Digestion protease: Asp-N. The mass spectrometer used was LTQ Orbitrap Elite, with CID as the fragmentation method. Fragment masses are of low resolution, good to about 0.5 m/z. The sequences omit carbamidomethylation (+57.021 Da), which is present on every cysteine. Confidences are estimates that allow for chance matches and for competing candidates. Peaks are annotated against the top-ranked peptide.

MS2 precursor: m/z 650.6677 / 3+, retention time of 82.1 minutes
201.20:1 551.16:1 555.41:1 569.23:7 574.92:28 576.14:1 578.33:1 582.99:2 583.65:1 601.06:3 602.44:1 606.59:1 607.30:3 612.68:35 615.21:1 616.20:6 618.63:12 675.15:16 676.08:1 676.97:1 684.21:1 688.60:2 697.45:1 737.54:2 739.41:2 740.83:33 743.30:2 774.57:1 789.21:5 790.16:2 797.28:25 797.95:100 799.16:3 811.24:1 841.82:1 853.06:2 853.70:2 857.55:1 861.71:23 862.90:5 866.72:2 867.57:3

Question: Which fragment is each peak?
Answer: y16(3+) at 612.68, y13(2+) at 740.83, y15(3+) at 574.92, y14(2+) at 797.28, y15(2+) at 861.71, y12(2+) at 675.15, y11(2+) at 618.63, b11(2+) at 607.30, y10(2+) at 582.99

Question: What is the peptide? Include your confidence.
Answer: DLKNMIAAAREAREQYA
Posterior probability: 99%
Close rivals: -

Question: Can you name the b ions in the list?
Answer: b11.

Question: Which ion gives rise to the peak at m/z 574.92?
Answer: m/z 574.92 is assigned as y15(3+), that is, the last 15 residues (KNMIAAAREAREQYA), charge 3+.

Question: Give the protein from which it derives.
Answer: Probable 5-methyltetrahydropteroyltriglutamate--homocysteine methyltransferase (met26, Q9UT19), residues 748 to 764.